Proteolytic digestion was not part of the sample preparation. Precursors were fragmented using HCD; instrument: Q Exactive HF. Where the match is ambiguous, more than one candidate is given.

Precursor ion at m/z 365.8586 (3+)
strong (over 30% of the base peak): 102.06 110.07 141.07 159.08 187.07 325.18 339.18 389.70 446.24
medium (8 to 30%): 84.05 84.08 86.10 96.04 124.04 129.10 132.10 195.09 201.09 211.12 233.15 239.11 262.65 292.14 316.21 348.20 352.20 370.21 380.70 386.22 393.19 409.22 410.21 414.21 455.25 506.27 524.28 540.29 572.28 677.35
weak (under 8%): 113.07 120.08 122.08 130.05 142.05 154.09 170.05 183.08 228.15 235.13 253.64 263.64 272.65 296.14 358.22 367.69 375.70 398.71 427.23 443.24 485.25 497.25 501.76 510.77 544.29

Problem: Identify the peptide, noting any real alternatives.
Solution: GEARASPGHTL - almost certain, 99%

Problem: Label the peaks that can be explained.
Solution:
m/z 84.05: E-H2O immonium
m/z 86.10: L/I immonium
m/z 102.06: E immonium
m/z 110.07: H immonium
m/z 132.10: y1
m/z 159.08: a2
m/z 183.08: internal-EA-H2O
m/z 187.07: b2
m/z 195.09: internal-GH
m/z 201.09: internal-EA
m/z 211.12: internal-HT-CO
m/z 228.15: internal-AR
m/z 233.15: y2
m/z 239.11: internal-HT
m/z 253.64: y5-H2O^2
m/z 262.65: y5^2
m/z 292.14: internal-PGH
m/z 296.14: internal-GHT
m/z 352.20: y3-H2O
m/z 370.21: y3
m/z 386.22: a4
m/z 393.19: internal-PGHT
m/z 409.22: y4-H2O
m/z 414.21: b4
m/z 427.23: y4
m/z 446.24: y9-H2O^2
m/z 455.25: y9^2
m/z 485.25: b5
m/z 506.27: y5-H2O
m/z 510.77: y10-H2O^2
m/z 524.28: y5
m/z 544.29: a6
m/z 572.28: b6

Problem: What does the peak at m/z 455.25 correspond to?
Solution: m/z 455.25 is labelled y9^2, which refers to the last 9 residues (ARASPGHTL), charge 2+.